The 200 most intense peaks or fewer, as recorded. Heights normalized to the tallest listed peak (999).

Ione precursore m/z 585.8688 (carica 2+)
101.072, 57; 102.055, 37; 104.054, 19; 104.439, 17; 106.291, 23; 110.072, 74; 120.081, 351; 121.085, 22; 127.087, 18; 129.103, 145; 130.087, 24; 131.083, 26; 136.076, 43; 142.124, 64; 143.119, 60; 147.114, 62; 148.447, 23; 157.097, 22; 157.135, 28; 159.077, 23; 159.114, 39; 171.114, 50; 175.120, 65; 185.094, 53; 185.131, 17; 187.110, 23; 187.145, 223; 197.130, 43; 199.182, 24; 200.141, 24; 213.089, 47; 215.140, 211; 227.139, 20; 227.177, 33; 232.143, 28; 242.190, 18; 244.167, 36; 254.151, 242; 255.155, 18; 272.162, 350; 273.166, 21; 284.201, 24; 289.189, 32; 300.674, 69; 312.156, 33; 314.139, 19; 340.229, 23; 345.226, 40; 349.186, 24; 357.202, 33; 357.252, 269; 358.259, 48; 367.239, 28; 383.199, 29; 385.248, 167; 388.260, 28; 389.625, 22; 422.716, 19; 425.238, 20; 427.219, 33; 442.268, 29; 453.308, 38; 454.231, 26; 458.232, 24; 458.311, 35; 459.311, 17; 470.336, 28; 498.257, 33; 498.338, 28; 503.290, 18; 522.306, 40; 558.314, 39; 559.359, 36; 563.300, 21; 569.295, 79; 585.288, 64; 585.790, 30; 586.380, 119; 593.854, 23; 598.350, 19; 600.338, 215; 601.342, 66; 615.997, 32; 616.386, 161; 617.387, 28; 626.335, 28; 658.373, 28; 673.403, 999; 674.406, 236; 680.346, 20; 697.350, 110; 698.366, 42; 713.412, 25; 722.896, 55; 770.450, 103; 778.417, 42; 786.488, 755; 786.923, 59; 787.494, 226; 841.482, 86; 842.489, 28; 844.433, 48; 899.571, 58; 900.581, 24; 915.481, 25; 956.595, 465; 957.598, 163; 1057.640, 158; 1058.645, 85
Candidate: ITGLLGGTLLGR, probability 99%
PTMs: none | Chemical formula: C52H95N15O15 | Theoretical neutral mass: 1169.7132 Da | Error: +8.4 ppm | Bond coverage: 11 of 11 | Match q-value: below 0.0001 | From protein: Cyanophycinase (DEACI_0519, A0A8S0Y1S4)
Annotation: 175.12 y1 | 232.14 y2 | 345.23 y3 | 458.31 y4 | 559.36 y5 | 616.39 y6 | 673.40 y7 | 786.49 y8 | 899.57 y9 | 956.60 y10 | 1057.64 y11 | 215.14 b2 | 272.16 b3 | 385.25 b4 | 197.13 b2-H2O | 254.15 b3-H2O | 367.24 b4-H2O | 187.15 a2 | 244.17 a3 | 357.25 a4 | 131.08 int TG-CO | 143.12 int GL-CO | 159.08 int TG | 171.11 int GL | 199.18 int LL-CO | 227.18 int LL | 284.20 int GLL | 255.16 b3-H2O isotope | 273.17 b3 isotope | 358.26 a4 isotope | 459.31 y4 isotope | 617.39 y6 isotope | 674.41 y7 isotope | 787.49 y8 isotope | 900.58 y9 isotope | 957.60 y10 isotope | 1058.65 y11 isotope
Further peaks fit a co-eluting peptide: SPEIAAQFAAGLPDVAAK, charge 3, m/z 585.98; its peaks: 147.11 y1 | 185.09 b2 | 289.19 y3 | 314.14 b3 | 388.26 y4 | 427.22 b4 | 498.26 b5 | 569.30 b6 | 600.34 y6 | 770.45 y8 | 841.48 y9

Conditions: Sample organism: Acididesulfobacillus acetoxydans. Experimental condition: strain: DSM 29876; material: cells; medium: anoxic basal medium with glycerol and yeast extract; time: mid-exponential phase; treatment: nitrate as electron acceptor (20 mM nitrate). Peptides were produced with trypsin as the protease. Fragment spectra were generated by HCD and measured on Orbitrap Exploris 480.